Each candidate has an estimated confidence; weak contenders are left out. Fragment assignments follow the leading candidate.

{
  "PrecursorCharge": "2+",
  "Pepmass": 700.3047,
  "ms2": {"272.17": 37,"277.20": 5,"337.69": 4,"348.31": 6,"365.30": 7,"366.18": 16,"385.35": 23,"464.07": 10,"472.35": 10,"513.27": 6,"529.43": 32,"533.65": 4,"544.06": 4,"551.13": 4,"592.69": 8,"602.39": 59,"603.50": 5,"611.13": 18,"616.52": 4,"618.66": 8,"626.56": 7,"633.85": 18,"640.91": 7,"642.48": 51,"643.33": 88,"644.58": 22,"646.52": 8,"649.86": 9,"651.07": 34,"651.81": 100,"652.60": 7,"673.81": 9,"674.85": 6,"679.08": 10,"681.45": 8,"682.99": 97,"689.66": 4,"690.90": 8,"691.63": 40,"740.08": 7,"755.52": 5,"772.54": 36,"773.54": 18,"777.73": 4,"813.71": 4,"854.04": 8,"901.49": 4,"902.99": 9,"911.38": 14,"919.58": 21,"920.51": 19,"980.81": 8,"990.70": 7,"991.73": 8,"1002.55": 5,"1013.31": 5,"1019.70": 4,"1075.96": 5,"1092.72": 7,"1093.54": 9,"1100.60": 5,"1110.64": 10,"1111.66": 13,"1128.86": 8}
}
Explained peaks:
272.17: y2
385.35: y3
472.35: y4
529.43: y5
643.33: y6
772.54: y7
919.58: y8
990.70: y9
755.52: y7-17
901.49: y8-18
464.07: b4-17
611.13: b5-17
911.38: b8-17
1100.60: a10
651.81: precursor-98^2
691.63: precursor-18^2
773.54: y7 13C
ID: QNS[+79.9663]AFENGSLPR
Est. probability: 0.99
Mods: phosphorylation on S3; Monoisotopic mass: 1398.5929 Da; Error: +1.4 ppm; Intensity explained: 45%; Bonds covered: 8 of 11; Protein: Golgin candidate 5 (GC5, Q0WVL7); Organism: Arabidopsis thaliana; Measured neutral mass: 1398.595 Da

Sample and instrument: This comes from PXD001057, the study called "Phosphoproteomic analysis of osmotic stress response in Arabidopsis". Organism of origin: Arabidopsis thaliana. Conditions of this sample: strain: Columbia-0; genotype: wild type; time: 10 d growth, 5 min treatment; medium: modified Murashige and Skoog liquid medium with 1% sucrose; extract: soluble fraction, phosphopeptides enriched by TiO2; fraction: SCX fraction 5. MS instrument: LTQ Orbitrap. Low-resolution MS/MS; allow 0.5 m/z on fragment masses.